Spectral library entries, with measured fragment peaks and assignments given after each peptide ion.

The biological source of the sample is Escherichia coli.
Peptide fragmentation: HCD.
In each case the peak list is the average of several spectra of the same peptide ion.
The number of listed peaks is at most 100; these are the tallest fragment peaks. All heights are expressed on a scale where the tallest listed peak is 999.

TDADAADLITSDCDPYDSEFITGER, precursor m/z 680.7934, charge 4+
101.071; 117
102.055; 147 "E immonium"
110.071; 268
116.071; 53
120.081; 999 "F immonium"
129.066; 131
129.102; 287
130.086; 149
136.076; 290 "Y immonium"
143.118; 67
145.097; 82
147.113; 235
157.133; 65
158.092; 96 "y1-17"
159.076; 158 "internal TG"
169.097; 91
171.076; 233
171.113; 74
171.149; 90
175.119; 545 "y1"
181.097; 67 "y3^2"
185.092; 100 "internal DP-28"
185.128; 68
185.164; 67
187.144; 180 "internal IT-28"
189.087; 281 "a2"
197.128; 69 "internal IT-18"
199.071; 64 "b2-18"
199.180; 72
201.123; 177 "internal DL-28"
213.087; 100 "internal DP"
215.139; 186 "internal IT"
217.082; 449 "b2"
229.118; 78 "internal DL"
233.128; 93
233.165; 120 "internal FI-28"
245.096; 83
261.159; 58 "internal FI"
270.108; 73 "b3-18"
288.119; 116 "b3"
302.098; 145 "internal DAD"
361.183; 239 "y3"
385.136; 63 "b4-18"
403.146; 111 "b4"
445.205; 95 "y4-17"
462.231; 724 "y4"
474.183; 87 "b5"
541.335; 117
575.315; 389 "y5"
646.277; 145
660.247; 140 "b7"
682.839; 172
706.375; 88
722.383; 339 "y6"
938.460; 209 "y8"
1053.487; 102 "y9"
Confidence in the match: 99%

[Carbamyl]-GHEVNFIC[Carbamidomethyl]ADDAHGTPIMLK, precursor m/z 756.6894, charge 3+
101.071; 227
102.055; 103 "E immonium"
104.053; 151 "M immonium"
110.072; 999 "H immonium"
120.081; 529 "F immonium"
129.102; 812 "y1-18"
130.086; 481 "y1-17"
133.043; 205 "C(cam) immonium"
136.076; 164
143.118; 388
147.113; 827 "y1"
157.097; 69
157.133; 86
159.092; 70
167.093; 162 "internal HG-28"
169.097; 97
169.133; 76
171.113; 277
175.119; 274
183.149; 193 "internal PI-28"
185.128; 112
185.165; 68
187.071; 92 "internal AD"
187.144; 222
195.088; 229 "internal HG"
197.128; 132
201.123; 109 "internal EV-28"
210.098; 206 "a2"
211.144; 105 "internal PI"
214.118; 184 "internal VN"
215.139; 199
217.135; 117
221.067; 109
226.119; 62
228.134; 149
229.117; 58 "internal EV"
234.123; 121 "internal NF-28"
234.145; 73
238.093; 798 "b2"
242.186; 91 "y2-18"
260.197; 447 "y2"
262.118; 145 "internal NF"
267.109; 115 "internal HE"
285.155; 69
288.203; 84
299.172; 384
324.130; 221 "internal DAH"
339.137; 175 "a3"
342.183; 90 "internal PIM"
347.102; 62 "internal C[Carbamidomethyl]AD"
348.189; 198
350.108; 204
361.187; 132 "internal VNF"
367.136; 966 "b3"
369.212; 60 "internal GTPI"
375.202; 75 "internal NFI"
391.237; 325 "y3"
448.755; 271 "y8^2"
449.179; 59
461.272; 147
462.129; 90 "internal C[Carbamidomethyl]ADD"
466.204; 357 "b4"
484.272; 94 "y9^2"
490.230; 63 "internal EVNF"
509.271; 60
560.341; 133
580.245; 263 "b5"
601.375; 323 "y5"
612.407; 97
625.366; 81
688.396; 71
696.403; 145
710.292; 105 "b6-17"
714.835; 133 "y13^2"
723.679; 58
727.317; 381 "b6"
751.351; 59
759.445; 343 "y7"
771.377; 91 "y14^2"
823.372; 63 "b7-17"
825.356; 130
825.842; 118 "b15-17^2"
828.292; 90
834.341; 174 "b15^2"
840.400; 156 "b7"
844.906; 89 "y15^2"
896.504; 228 "y8"
901.927; 102 "y16^2"
939.416; 115 "b17^2"
947.516; 229
951.461; 91 "y17^2"
967.536; 67 "y9"
1060.596; 70
1082.551; 73
1131.627; 101
1197.593; 112 "y11"
1268.640; 147 "y12"
1412.615; 63
1428.661; 195 "y13"
1429.643; 120 "y13 M+1"
Confidence in the match: 99%

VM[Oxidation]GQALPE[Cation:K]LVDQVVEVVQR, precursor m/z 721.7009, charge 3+
101.071; 165 "Q immonium"
110.071; 137
112.087; 160 "R-17 immonium"
120.081; 384
129.102; 427
136.076; 132
143.118; 297
147.113; 141
155.118; 182
157.134; 425
158.093; 164 "y1-17"
166.087; 530
171.149; 90
173.129; 165
175.119; 917 "y1"
183.113; 222 "b2-64"
183.149; 113
185.129; 109
186.088; 91
201.124; 125
226.119; 145
227.103; 106
230.085; 91
244.094; 113
244.130; 140
245.130; 99
247.111; 155 "b2"
257.125; 121 "internal GQA"
269.125; 138
286.151; 218 "y2-17"
303.178; 108 "y2"
322.138; 177
385.220; 113 "y3-17"
394.211; 130
394.682; 325
402.246; 219 "y3"
408.682; 668
426.684; 388
440.682; 679
450.235; 103
451.228; 157
451.723; 148
465.224; 174
483.227; 149
497.224; 126
500.763; 102
501.316; 444 "y4"
514.760; 122
519.291; 130
522.737; 137
536.279; 195
546.759; 94
554.745; 111
572.272; 888
580.786; 256
586.773; 116
604.271; 456
607.292; 266
612.349; 104 "y5-18"
612.786; 134
618.775; 130
622.304; 196
630.358; 783 "y5"
636.301; 541
654.307; 134
661.343; 111
666.358; 167
667.353; 135
668.299; 280
671.838; 155
686.345; 101
698.856; 155
715.043; 113
715.708; 95 "precursor-18^3"
729.426; 999 "y6"
765.425; 261
774.391; 215 "y13^2"
828.497; 399 "y7"
837.430; 100
856.455; 113
859.437; 89
863.440; 96
866.452; 161 "y15^2"
920.507; 137
929.453; 130 "b9-64"
939.526; 275 "y8-17"
949.994; 94 "y17-18^2"
956.556; 461 "y8"
958.993; 342 "y17^2"
993.459; 91 "b9"
1000.511; 249
1045.540; 101
1054.556; 105 "y9-17"
1070.088; 138
1070.580; 197
1071.579; 363 "y9"
1143.544; 95 "b11-64"
1170.661; 95 "y10"
1271.610; 118 "b12-64"
1374.731; 115
Confidence in the match: 99%

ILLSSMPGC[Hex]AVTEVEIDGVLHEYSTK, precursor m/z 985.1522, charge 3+
102.054; 54 "E immonium"
104.052; 92 "M immonium"
110.071; 182 "H immonium"
120.081; 150
129.102; 100 "y1-18"
136.076; 55 "Y immonium"
143.117; 61
147.113; 110 "y1"
155.081; 66
173.128; 58
175.119; 118
183.113; 116
183.149; 45
185.127; 48
187.108; 44
199.180; 966 "a2"
209.092; 44
219.080; 52
224.103; 58
227.175; 999 "b2"
231.097; 56
237.037; 105
248.159; 67 "y2"
251.150; 47
252.134; 107
265.190; 96
267.109; 64
269.186; 52
270.145; 268 "internal LSS-18"
288.101; 89 "internal SSM-18"
288.156; 106 "internal LSS"
295.141; 225
296.197; 43 "internal LLS-18"
301.114; 81
306.110; 47 "internal SSM"
312.156; 49
314.206; 66 "internal LLS"
322.052; 46
335.193; 114 "y3"
336.069; 45
340.258; 86 "b3"
365.219; 74
380.194; 78 "internal LHE"
383.228; 112
391.111; 125
393.089; 64
397.169; 67
401.185; 87
401.239; 46 "internal LLSS"
414.199; 81
419.105; 482
419.194; 75 "internal LSSM"
427.291; 47 "b4"
430.172; 62 "internal HEY"
436.134; 56
462.147; 126
482.263; 56
490.142; 488
496.246; 56
496.310; 46 "b5-18"
498.256; 173 "y4"
515.263; 61
532.281; 69
536.284; 68
561.216; 193
589.211; 272
627.289; 152 "y5"
628.304; 48
651.309; 70
672.247; 75
690.257; 80
746.353; 53 "y6-18"
764.355; 316 "y6"
801.292; 57
819.296; 116
877.440; 205 "y7"
893.433; 48
918.374; 65
950.357; 43
1033.532; 223 "y9"
1048.536; 92
1076.520; 79
1148.554; 199 "y10"
1161.605; 72
1232.652; 249
1243.624; 43 "y11-18"
1261.634; 96 "y11"
1262.641; 108 "y11 M+1"
1331.726; 130
1372.686; 64 "y12-18"
1390.676; 101 "y12"
1391.701; 127 "y12 M+1"
1444.810; 55
1489.764; 71 "y13"
1490.763; 81 "y13 M+1"
1619.792; 73
1620.767; 44
1702.815; 51 "y15-17"
1719.840; 153 "y15"
1819.911; 43
Confidence in the match: 99%

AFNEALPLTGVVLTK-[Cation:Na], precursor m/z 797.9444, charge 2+
101.071; 98
102.055; 86 "E immonium"
110.071; 239
120.081; 892 "F immonium"
129.102; 548
130.087; 339
136.076; 270
138.056; 124
143.118; 87
147.113; 478
153.103; 128
155.082; 108
157.098; 77
157.135; 71
169.134; 107
171.114; 81
173.129; 416
175.119; 282
181.098; 87
183.150; 112
185.093; 86
185.129; 79
186.088; 59
187.109; 74
187.145; 128
191.118; 606 "a2"
197.130; 167
199.109; 73
199.181; 83
201.088; 81
201.124; 257
204.136; 61
215.140; 183
216.098; 148
219.081; 110
219.113; 320 "b2"
226.084; 69
226.120; 75
228.135; 89
229.120; 63
230.151; 115
244.093; 349
245.129; 60
248.161; 477
251.104; 159
260.198; 69
261.156; 191
262.119; 159
315.130; 260 "internal NEA"
320.131; 73
323.102; 78
326.172; 60
333.156; 185 "b3"
361.247; 123
374.243; 62
383.188; 61
386.166; 66
391.164; 72 "internal FNE"
408.225; 66
417.176; 141
434.207; 82 "a4"
445.175; 123 "b4-17"
462.200; 218 "b4"
488.224; 70
516.211; 75 "b5-17"
533.237; 73 "b5"
534.253; 61
561.292; 63
574.323; 64
638.388; 77 "y6"
640.315; 93
739.433; 64 "y7"
758.371; 67
766.883; 115
780.358; 60
781.874; 65
782.389; 62
821.473; 224
852.519; 62 "y8"
931.554; 143 "y9-18"
934.567; 101
949.570; 999 "y9"
1001.523; 63
1005.605; 68
1008.524; 62
1036.505; 316
1062.652; 288 "y10"
1107.582; 387
1133.688; 325 "y11"
1134.674; 67 "y11 M+1"
1135.584; 183
1206.645; 484
1207.669; 130
1234.654; 131
1262.732; 194 "y12"
1319.734; 411
1320.754; 143
1347.771; 75
1376.776; 211 "y13"
1420.782; 95
Confidence in the match: 99%